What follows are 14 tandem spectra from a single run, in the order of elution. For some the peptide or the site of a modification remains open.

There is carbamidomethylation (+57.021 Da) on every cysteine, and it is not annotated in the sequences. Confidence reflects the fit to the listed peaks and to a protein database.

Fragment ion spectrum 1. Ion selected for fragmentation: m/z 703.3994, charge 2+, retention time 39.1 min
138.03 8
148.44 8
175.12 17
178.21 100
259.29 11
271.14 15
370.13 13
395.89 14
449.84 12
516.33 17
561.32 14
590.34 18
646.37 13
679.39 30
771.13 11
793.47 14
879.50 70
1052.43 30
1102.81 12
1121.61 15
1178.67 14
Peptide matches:
#1 AGVGK[+114.0429]SLYVK[+114.0429]R [90%]
Theoretical neutral mass: 1404.7837 Da
Cleavages seen: 6 of 10
Species: Homo sapiens
Peak assignments: 879.50 is y6, 679.39 is y4, 175.12 is y1, 516.33 is y3, 561.32 is y7 2+, 1178.67 is y8

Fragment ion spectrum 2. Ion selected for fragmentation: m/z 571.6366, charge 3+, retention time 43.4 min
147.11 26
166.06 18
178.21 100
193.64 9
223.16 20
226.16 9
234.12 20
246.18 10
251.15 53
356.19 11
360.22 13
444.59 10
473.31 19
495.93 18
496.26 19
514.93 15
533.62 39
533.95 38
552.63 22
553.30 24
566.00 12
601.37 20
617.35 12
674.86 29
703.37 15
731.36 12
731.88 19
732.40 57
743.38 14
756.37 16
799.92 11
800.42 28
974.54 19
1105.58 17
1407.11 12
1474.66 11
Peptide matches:
#1 LHDK[+114.0429]MK[+114.0429]MQLNVK [80%]
#2 none of these [20%]
Peak assignments: 732.40 is y6, 251.15 is b2, 800.42 is y11 2+, 147.11 is y1, 553.30 is y8 2+, 601.37 is y5, 223.16 is a2, 473.31 is y4, 974.54 is y7, 731.88 is y10 2+, 1105.58 is y8, 360.22 is y3, 356.19 is internal QLN, 246.18 is y2

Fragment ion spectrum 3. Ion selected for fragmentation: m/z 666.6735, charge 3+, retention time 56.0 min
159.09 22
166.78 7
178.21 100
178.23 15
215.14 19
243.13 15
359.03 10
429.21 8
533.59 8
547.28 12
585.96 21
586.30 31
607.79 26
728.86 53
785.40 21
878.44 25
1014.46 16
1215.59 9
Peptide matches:
#1 LEWLK[+114.0429]TVNESHGSVER [90%]
Theoretical neutral mass: 1996.9967 Da
Cleavages seen: 6 of 15
Species: Homo sapiens
Peak assignments: 728.86 is y12 2+, 586.30 is y14 3+ iso1, 607.79 is y11 2+, 878.44 is y14 2+, 159.09 is imm. W, 585.96 is y14 3+, 785.40 is y13 2+, 215.14 is a2, 1014.46 is y9, 243.13 is b2, 547.28 is y5, 429.21 is b3

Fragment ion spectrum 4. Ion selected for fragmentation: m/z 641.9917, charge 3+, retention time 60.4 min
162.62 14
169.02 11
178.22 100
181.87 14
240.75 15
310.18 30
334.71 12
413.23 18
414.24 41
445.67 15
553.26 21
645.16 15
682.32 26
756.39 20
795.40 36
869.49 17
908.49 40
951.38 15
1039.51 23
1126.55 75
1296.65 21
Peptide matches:
#1 IGNNSAAAVSMLK[+114.0429]QDYK [90%]
Theoretical neutral mass: 1922.9520 Da
Cleavages seen: 7 of 16
Species: Homo sapiens
Peak assignments: 1126.55 is y8, 908.49 is y6, 795.40 is y5, 310.18 is y2, 682.32 is b8-NH3, 1039.51 is y7, 553.26 is y4, 1296.65 is y10

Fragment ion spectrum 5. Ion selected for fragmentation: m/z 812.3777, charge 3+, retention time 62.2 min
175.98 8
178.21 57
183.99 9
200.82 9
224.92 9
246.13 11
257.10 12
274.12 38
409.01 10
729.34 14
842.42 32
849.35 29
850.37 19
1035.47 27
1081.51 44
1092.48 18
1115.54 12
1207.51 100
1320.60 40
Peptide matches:
#1 LCPK[+114.0429]CTQIIN[+0.9840]GSVDVDTEDR [85%]
#2 none of these [15%]
Theoretical neutral mass: 2434.1104 Da
Cleavages seen: 6 of 19
Species: Homo sapiens
Peak assignments: 1207.51 is y11, 1081.51 is y18 2+, 1320.60 is y12, 274.12 is b2, 842.42 is internal PK[+114.0429]CTQI, 849.35 is y7, 1035.47 is y9, 1092.48 is y10, 729.34 is internal PK[+114.0429]CTQ, 1115.54 is b8, 246.13 is a2

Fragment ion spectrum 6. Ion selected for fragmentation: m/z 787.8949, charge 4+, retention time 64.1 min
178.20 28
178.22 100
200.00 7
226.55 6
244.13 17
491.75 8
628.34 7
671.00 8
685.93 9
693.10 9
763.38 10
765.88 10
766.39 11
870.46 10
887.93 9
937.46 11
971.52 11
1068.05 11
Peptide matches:
#1 VK[+114.0429]GTNIQENEYVKMGAYHTIELEPNR as its M+1 isotope [35%]
#2 VKGTNIQENEYVK[+114.0429]MGAYHTIELEPNR as its M+1 isotope [25%]
#3 none of these [40%]
Peak assignments (best match): 766.39 is y13 2+ iso1, 971.52 is y8, 870.46 is y7, 765.88 is y13 2+, 628.34 is y5

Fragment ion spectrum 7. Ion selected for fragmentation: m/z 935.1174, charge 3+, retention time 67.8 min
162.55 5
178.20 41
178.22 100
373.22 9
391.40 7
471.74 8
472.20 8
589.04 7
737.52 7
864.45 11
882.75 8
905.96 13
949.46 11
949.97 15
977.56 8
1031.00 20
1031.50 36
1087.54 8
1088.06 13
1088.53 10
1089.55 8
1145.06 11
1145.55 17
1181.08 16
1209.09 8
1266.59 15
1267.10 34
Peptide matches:
#1 ASLN[+0.9840]GADIYSGCCTLK[+114.0429]IEYAKPTR [90%]
Theoretical neutral mass: 2802.3317 Da
Cleavages seen: 10 of 23
Species: Homo sapiens
Peak assignments: 1031.50 is y16 2+ iso1, 1267.10 is y21 2+ iso1, 1031.00 is y16 2+, 1145.55 is y18 2+ iso1, 949.97 is y15 2+ iso1, 1266.59 is y21 2+, 905.96 is y14 2+, 949.46 is y15 2+, 864.45 is y7, 1145.06 is y18 2+, 373.22 is y3, 1209.09 is y20 2+, 977.56 is y8, 1087.54 is y17 2+

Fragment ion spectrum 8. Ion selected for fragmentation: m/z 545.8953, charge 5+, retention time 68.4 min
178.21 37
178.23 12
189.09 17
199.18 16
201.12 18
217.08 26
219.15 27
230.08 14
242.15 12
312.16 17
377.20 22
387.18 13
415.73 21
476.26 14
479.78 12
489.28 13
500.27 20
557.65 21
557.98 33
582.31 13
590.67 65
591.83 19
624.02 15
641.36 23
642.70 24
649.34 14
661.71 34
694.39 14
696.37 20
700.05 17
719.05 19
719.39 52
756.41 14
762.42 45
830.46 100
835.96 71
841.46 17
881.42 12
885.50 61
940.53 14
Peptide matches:
#1 ISELGAGN[+0.9840]GGVVFK[+114.0429]VSHKPSGLVMAR [90%]
Theoretical neutral mass: 2724.4381 Da
Cleavages seen: 15 of 25
Species: Homo sapiens
Peak assignments: 830.46 is y8, 835.96 is y14 2+, 590.67 is y15 3+, 885.50 is y15 2+, 762.42 is y13 2+, 661.71 is y18 3+, 557.98 is y14 3+ iso1, 217.08 is internal SE, 642.70 is y17 3+, 641.36 is y12 2+, 377.20 is y3, 415.73 is y8 2+, 557.65 is y14 3+, 500.27 is b5, 591.83 is y11 2+, 719.05 is y20 3+, 201.12 is b2, 189.09 is internal SE-CO, 700.05 is y19 3+, 312.16 is b3-H2O, 230.08 is internal GN[+0.9840]G, 476.26 is y4, 242.15 is internal LGA, 479.78 is y9 2+

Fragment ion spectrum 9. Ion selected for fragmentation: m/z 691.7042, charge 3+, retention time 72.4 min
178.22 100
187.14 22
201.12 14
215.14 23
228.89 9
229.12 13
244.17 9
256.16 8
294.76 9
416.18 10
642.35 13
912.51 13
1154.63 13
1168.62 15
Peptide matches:
#1 SLWTKSSK[+114.0429]EESLPK[+114.0429]PK [25%]
#2 SLWTK[+114.0429]SSKEESLPK[+114.0429]PK [5%]
#3 none of these [70%]
Peak assignments (best match): 201.12 is b2, 642.35 is y9 2+, 912.51 is y7, 244.17 is y2

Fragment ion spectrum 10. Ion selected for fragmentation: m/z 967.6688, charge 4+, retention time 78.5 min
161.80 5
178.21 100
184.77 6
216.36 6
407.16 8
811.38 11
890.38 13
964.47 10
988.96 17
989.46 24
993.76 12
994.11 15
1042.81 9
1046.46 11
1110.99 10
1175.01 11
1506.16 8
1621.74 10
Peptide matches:
#1 EEGGPCLFPGSDSWQENPEEPCSK[+114.0429]ASWTVQESK as its M+1 isotope [45%]
#2 EEGGPCLFPGSDSWQEN[+0.9840]PEEPCSK[+114.0429]ASWTVQESK [15%]
#3 none of these [40%]
Peak assignments (best match): 989.46 is y16 2+ iso1, 988.96 is y16 2+, 890.38 is b8, 811.38 is y13 2+, 964.47 is y8, 1621.74 is y13

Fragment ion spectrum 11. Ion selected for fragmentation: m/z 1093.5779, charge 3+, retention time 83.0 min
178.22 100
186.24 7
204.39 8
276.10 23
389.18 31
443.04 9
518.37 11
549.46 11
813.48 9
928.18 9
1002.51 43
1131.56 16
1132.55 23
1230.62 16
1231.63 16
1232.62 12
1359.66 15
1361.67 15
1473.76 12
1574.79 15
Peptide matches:
#1 M[+15.9949]QIFVK[+114.0429]TLTGK[+114.0429]TITLEVEPSDTIENVK [30%]
#2 none of these [70%]
Peak assignments: 1002.51 is y9, 389.18 is b3, 276.10 is b2, 1231.63 is y11 iso1, 1131.56 is y10, 1230.62 is y11, 1359.66 is y12

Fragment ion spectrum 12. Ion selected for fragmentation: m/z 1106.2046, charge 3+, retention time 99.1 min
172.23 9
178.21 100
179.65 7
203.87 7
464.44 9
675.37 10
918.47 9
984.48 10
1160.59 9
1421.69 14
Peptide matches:
#1 IVEEANK[+114.0429]AFEYNMQIFNELDQAGSTLAR as its M+1 isotope [60%]
#2 none of these [40%]
Peak assignments: 1421.69 is y13, 675.37 is y7, 918.47 is y9, 1160.59 is y11

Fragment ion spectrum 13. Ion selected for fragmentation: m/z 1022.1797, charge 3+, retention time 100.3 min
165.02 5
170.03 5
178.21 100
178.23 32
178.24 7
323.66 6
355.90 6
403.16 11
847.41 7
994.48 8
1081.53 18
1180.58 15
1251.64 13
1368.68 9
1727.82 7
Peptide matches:
#1 CLELK[+114.0429]PDNQTALMALAVSFTNESLQR as its M+1 isotope [60%]
#2 none of these [40%]
Peak assignments: 1081.53 is y9, 1180.58 is y10, 1251.64 is y11, 403.16 is b3, 994.48 is y8, 847.41 is y7

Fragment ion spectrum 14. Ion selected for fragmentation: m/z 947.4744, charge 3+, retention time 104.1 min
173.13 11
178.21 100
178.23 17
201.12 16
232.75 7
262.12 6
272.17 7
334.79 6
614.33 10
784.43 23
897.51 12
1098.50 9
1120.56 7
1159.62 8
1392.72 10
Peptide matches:
#1 TVVN[+0.9840]GK[+114.0429]ECINFASFNFLGLLDNPR [60%]
#2 TVVNGK[+114.0429]ECINFASFN[+0.9840]FLGLLDNPR [15%]
#3 TVVNGK[+114.0429]ECIN[+0.9840]FASFNFLGLLDNPR [10%]
#4 none of these [15%]
Species: Homo sapiens
Peak assignments (best match): 784.43 is y7, 201.12 is b2, 897.51 is y8, 173.13 is a2, 614.33 is y5, 1392.72 is y12, 272.17 is y2

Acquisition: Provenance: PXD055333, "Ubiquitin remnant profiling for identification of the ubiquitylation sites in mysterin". The sample was prepared from Homo sapiens. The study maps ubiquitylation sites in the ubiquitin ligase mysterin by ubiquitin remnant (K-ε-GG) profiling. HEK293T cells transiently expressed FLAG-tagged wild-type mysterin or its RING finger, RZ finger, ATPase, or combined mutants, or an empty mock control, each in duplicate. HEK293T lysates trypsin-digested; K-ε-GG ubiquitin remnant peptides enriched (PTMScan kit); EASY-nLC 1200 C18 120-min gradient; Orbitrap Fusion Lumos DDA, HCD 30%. Recorded for this sample: strain: HEK293T; material: cells; genotype: mysterin wild type overexpression; extract: K-ε-GG ubiquitin remnant peptide enrichment. Proteins were subjected to digestion with trypsin. Precursors were fragmented using HCD; instrument: Orbitrap Fusion Lumos.